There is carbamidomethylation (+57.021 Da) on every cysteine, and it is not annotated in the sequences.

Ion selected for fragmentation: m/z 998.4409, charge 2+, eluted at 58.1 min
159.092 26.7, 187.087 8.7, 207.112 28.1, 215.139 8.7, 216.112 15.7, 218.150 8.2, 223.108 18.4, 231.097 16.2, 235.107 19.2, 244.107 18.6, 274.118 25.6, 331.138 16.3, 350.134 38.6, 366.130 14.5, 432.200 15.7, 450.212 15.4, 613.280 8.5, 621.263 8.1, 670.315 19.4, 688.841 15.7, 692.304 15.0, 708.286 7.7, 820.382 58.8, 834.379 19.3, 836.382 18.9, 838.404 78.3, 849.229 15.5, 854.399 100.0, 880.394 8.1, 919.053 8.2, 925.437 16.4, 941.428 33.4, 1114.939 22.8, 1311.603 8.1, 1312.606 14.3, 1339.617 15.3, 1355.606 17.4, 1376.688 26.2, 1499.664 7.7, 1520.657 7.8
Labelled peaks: 218.150 (y2); 670.315 (y6); 838.404 (y8); 925.437 (y9); 1339.617 (y13); 235.107 (b2); 1520.657 (b14); 274.118 (b3-H2O); 207.112 (a2); 350.134 (int. YDA); 621.263 (int. PAGHEE); 159.092 (immonium W)
Call: FSGW(+15.99)YDADLSPAGHEEAK (very low, 30%) / FSGWYDADLSP(+15.99)AGHEEAK (very low, 5%)
Observed mass: 1994.867 Da

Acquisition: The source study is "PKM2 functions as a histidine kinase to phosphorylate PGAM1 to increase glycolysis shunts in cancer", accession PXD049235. Species: Homo sapiens. Conditions of this sample: strain: A549; material: cells; extract: PGAM1 immunoprecipitate, in-gel digest. Proteins were subjected to digestion with trypsin. These are HCD spectra acquired on Q Exactive HF.